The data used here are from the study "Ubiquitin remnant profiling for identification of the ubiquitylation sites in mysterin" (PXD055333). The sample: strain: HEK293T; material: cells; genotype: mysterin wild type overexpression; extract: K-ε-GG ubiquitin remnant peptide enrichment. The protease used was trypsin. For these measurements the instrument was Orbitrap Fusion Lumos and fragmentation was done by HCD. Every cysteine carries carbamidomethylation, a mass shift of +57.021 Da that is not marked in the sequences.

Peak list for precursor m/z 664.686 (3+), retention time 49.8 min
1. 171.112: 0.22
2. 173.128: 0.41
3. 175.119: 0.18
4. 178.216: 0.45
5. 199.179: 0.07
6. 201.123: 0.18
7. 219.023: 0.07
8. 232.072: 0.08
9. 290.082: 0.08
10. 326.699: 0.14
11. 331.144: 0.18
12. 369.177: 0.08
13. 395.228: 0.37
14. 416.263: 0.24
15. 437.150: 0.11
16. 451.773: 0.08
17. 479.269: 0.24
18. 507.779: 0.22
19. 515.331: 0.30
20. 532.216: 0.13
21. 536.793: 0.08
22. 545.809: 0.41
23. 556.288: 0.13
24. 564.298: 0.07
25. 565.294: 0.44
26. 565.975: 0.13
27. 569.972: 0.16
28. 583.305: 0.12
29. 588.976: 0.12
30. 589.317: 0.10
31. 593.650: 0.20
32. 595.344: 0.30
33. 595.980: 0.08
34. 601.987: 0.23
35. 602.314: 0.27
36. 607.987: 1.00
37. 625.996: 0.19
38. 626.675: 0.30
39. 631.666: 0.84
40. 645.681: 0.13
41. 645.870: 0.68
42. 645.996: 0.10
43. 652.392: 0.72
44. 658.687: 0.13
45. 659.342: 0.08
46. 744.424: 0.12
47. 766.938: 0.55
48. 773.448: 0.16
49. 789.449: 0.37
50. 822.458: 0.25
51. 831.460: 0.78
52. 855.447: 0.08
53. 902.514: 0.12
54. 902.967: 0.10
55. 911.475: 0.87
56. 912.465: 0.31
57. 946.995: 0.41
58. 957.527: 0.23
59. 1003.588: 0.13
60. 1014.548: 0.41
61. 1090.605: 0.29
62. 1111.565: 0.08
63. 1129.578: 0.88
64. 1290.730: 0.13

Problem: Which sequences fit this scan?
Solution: VACEK[+114.0429]TVSTLHHVLQR (99%)

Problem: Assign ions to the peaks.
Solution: 171.112: b2; 173.128: internal-TV-CO; 175.119: y1; 201.123: internal-TV; 290.082: internal-CE; 326.699: y5^2+; 331.144: b3; 395.228: y6^2+; 416.263: y3; 451.773: y7^2+; 515.331: y4; 532.216: internal-CEK[+114.0429]; 545.809: y9^2+; 595.344: y10^2+; 602.314: b10^2+; 607.987: y14^3+; 631.666: y15^3+; 645.870: y11^2+; 652.392: y5; 658.687: prec-H2O^3+; 766.938: y12^2+; 789.449: y6; 822.458: y13-H2O^2+; 831.460: y13^2+; 902.967: y14-NH3^2+; 911.475: y14^2+; 946.995: y15^2+; 1003.588: y8; 1090.605: y9; 1290.730: y11